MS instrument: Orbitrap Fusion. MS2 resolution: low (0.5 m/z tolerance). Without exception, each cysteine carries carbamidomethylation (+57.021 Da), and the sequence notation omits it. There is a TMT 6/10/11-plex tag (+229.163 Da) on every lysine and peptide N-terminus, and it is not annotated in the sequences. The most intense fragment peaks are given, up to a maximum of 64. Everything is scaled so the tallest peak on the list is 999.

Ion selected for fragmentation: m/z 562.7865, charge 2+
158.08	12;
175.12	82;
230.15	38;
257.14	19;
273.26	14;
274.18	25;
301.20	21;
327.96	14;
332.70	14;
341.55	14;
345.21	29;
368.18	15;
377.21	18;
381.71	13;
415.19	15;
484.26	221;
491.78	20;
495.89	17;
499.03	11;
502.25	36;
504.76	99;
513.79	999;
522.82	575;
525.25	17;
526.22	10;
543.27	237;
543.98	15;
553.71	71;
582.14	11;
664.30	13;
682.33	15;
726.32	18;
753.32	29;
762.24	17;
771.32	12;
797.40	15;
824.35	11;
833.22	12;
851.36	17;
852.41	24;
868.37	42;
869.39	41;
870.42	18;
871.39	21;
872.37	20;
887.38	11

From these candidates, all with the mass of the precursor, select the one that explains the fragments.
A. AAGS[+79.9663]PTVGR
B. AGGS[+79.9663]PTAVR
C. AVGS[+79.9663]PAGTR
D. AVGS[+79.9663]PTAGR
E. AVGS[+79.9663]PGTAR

B, namely AGGS[+79.9663]PTAVR. Number of matched b and y ions: 5 for A, 9 for B, 4 for C, 3 for D and 3 for E.

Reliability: high
What each peak is:
mz,ion
175.12,y1
274.18,y2
301.20,b1
345.21,y3
484.26,b4-H3PO4
513.79,p-H3PO4++
543.27,y5
553.71,p-H2O++
682.33,b6-H3PO4
753.32,b7-H3PO4
852.41,b8-H3PO4